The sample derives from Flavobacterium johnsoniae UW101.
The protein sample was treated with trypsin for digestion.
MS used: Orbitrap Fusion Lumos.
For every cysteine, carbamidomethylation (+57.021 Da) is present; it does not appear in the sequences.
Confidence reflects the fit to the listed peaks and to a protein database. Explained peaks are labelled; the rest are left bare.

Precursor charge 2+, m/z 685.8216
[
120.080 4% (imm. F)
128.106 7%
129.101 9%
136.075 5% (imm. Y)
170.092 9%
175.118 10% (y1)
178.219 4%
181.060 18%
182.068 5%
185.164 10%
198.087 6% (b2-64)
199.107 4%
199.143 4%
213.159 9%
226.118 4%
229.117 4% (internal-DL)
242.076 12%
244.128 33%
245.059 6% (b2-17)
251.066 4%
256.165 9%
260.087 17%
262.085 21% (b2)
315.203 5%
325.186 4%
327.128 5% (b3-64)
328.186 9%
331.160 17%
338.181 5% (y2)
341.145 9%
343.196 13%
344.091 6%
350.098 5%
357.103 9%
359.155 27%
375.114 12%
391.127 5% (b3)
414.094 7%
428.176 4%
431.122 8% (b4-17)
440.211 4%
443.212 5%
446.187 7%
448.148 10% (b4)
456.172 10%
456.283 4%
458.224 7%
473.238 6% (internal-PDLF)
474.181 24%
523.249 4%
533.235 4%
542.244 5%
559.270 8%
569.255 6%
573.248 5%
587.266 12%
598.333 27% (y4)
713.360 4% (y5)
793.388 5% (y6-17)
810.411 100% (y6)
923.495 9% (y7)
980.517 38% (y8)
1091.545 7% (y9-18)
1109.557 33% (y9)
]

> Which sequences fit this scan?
{"NM[Oxidation]EGLPDLFYR": "99%"}

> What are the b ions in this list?
b2, b3 and b4.